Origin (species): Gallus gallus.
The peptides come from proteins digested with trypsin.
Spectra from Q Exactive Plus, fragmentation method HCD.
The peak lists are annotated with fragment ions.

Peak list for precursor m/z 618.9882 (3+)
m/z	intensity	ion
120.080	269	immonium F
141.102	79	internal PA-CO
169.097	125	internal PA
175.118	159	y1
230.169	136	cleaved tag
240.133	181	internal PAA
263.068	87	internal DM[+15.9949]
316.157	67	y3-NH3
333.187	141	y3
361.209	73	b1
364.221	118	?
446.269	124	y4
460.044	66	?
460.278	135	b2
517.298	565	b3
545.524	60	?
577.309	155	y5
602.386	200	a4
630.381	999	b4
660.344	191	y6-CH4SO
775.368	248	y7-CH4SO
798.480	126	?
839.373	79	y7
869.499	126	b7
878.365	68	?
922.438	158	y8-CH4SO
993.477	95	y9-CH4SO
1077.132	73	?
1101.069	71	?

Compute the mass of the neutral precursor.
Taking the proton mass 1.00728 off the m/z and then multiplying by 3 gives 1853.943 Da.

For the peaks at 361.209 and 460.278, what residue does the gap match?
It works out to 99.069, which fits valine (V) (residue mass 99.068).

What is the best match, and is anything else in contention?
[+229.1629]-MVGLPAAFDM[+15.9949]MLTGR
Posterior probability: 95%
Close rivals: [+229.1629]-MVGLPAAFDMM[+15.9949]LTGR (5%)
The fragments leave the site open.